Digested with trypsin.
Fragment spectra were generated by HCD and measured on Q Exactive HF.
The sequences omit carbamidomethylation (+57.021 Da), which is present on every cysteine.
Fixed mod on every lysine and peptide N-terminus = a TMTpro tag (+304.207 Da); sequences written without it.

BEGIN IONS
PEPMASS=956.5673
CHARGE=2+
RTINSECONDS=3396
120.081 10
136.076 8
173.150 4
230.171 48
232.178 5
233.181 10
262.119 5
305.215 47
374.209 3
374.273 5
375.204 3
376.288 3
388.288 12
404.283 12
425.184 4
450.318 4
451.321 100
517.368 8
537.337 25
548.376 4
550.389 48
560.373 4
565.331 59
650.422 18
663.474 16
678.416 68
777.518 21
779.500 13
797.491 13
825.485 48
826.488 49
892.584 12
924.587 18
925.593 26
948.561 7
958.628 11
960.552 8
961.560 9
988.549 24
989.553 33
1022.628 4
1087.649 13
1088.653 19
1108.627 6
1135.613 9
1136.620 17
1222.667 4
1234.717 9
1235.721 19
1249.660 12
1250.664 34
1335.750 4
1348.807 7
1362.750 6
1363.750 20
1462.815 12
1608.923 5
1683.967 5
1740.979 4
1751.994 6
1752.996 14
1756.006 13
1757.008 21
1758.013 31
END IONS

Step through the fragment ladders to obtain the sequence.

The precursor has m/z 956.5673 and charge 2+, which gives a neutral mass of 1911.120 Da.

Stepping through the y ions from the C-terminus, beginning from water plus a proton (19.018):
y1 451.321: +432.303 = K(+304.21)
y2 550.389: +99.068 = V
y3 663.474: +113.085 = L/I
y4 777.518: +114.044 = N
y5 924.587: +147.069 = F
y6 1087.649: +163.062 = Y
y7 1234.717: +147.068 = F
Gap between the last y ion and the whole peptide (MH+): 677.41 = a gap that this step does not resolve

b series, read from the N-terminus, beginning at a proton (1.007):
b2 565.331: +564.324 = perhaps L/I + M(+15.99), or P + Y, after taking off the terminal +304.21 (order unknown)
b3 678.416: +113.085 = L/I
b4 825.485: +147.069 = F
b5 988.549: +163.064 = Y
b6 1135.613: +147.064 = F
b7 1249.660: +114.047 = N
b8 1362.750: +113.090 = L/I
Spacing between the final b ion and MH+ minus water: 531.37 = perhaps K(+304.21) + V (order unknown)

Putting the steps together: [gap 564.324]LFYFNLVK. This is not a full sequence. Any L could be I.

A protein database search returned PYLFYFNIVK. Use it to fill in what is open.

(tmtpro)-PY weighs 564.323, for the gap of 564.324.
Total: 1911.116 Da calculated, 1911.120 Da from the precursor.

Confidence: confident
Annotated peaks: 451.321 y_1, 550.389 y_2, 663.474 y_3, 777.518 y_4, 924.587 y_5, 1087.649 y_6, 1234.717 y_7, 565.331 b_2, 678.416 b_3, 825.485 b_4, 988.549 b_5, 1135.613 b_6, 1249.660 b_7, 1362.750 b_8, 374.273 a_1, 537.337 a_2, 650.422 a_3, 797.491 a_4, 960.552 a_5, 262.119 int FN, 375.204 int FNI, 425.184 int YFN, 120.081 imm. F, 136.076 imm. Y, 305.215 intact tag, 826.488 b_4 13C, 961.560 a_5 13C